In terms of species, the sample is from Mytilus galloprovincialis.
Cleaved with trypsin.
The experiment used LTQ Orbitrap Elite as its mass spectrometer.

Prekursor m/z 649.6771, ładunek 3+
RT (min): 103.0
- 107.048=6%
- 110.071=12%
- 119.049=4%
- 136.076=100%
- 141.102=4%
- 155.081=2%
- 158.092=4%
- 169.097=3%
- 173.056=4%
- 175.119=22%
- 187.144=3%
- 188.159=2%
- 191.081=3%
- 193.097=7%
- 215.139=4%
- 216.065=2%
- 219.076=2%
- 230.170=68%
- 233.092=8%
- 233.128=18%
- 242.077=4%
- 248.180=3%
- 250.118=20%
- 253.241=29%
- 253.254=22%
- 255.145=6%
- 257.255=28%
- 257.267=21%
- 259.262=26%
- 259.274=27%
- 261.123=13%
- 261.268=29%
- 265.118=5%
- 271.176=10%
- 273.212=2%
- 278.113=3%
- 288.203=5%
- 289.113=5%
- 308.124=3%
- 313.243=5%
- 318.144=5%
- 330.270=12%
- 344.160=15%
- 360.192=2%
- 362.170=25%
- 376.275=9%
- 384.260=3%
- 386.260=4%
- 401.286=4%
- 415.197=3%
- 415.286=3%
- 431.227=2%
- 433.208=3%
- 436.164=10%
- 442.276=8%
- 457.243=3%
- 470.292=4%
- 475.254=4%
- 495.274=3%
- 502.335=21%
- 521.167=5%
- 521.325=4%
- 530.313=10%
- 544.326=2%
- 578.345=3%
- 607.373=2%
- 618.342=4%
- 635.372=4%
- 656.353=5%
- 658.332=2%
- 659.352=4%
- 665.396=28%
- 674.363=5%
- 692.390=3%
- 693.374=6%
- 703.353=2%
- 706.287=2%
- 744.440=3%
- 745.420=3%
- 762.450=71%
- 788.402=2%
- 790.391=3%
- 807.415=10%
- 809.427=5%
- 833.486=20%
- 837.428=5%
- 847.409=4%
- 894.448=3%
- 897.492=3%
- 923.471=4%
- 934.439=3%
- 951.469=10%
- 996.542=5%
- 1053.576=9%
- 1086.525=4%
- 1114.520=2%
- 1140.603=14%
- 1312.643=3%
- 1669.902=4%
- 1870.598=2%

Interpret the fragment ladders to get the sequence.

The neutral mass of the precursor (m/z 649.6771, 3+) is 1946.009 Da.

In the y series, reading runs from the C-terminus and begins at water plus a proton (19.018):
y1 175.119: +156.101 = R
y2 288.203: +113.084 = L/I
y3 401.286: +113.083 = L/I
y4 502.335: +101.049 = T
y5 665.396: +163.061 = Y
y6 762.450: +97.054 = P
y7 833.486: +71.036 = A
y8 996.542: +163.056 = Y
y9 1053.576: +57.034 = G
y10 1140.603: +87.027 = S
y12 1312.643: +172.040 = possibly D + G
y13 1669.902: +357.259 = K(+229.16)
MH+ minus the last y ion: 277.11 = possibly N + Y

The b series is read from the N-terminus and starts from a proton (1.007):
b2 278.113: +277.106 = possibly N + Y
b3 635.372: +357.259 = K(+229.16)
b4 692.390: +57.018 = G
b5 807.415: +115.025 = D
b6 894.448: +87.033 = S
b7 951.469: +57.021 = G

From these steps alone: [277.106]K[TMT6plex]GDSGYAPYTLLR. I and L are not distinguished.

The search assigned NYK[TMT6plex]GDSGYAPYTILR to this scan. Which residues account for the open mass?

The gap of 277.106 is NY, calculated 277.106.
Its calculated mass is 1946.010 Da, and the precursor gives 1946.009.

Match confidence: 99%
Identified fragments:
136.076 → imm(Y)
141.102 → int. AP-CO
158.092 → y1-NH3
169.097 → int. AP
173.056 → int. GD
175.119 → y1
187.144 → int. TI-CO
215.139 → int. TI
230.170 → tag ion
233.128 → int. PY-CO
250.118 → a2
261.123 → int. PY
265.118 → int. YT
271.176 → y2-NH3
278.113 → b2
288.203 → y2
308.124 → int. SGY
344.160 → int. PYT-H2O
362.170 → int. PYT
384.260 → y3-NH3
401.286 → y3
415.286 → int. K[TMT6plex]G
433.208 → int. APYT
475.254 → int. PYTI
502.335 → y4
521.325 → int. YK[TMT6plex]
530.313 → int. K[TMT6plex]GD
578.345 → int. YK[TMT6plex]G
607.373 → a3
618.342 → b3-NH3
635.372 → b3
665.396 → y5
692.390 → b4
693.374 → int. YK[TMT6plex]GD
744.440 → y6-H2O
745.420 → y6-NH3
762.450 → y6
790.391 → b5-NH3
807.415 → b5
833.486 → y7
894.448 → b6
923.471 → a7
934.439 → b7-NH3
951.469 → b7
996.542 → y8
1053.576 → y9
1140.603 → y10
1312.643 → y12
1669.902 → y13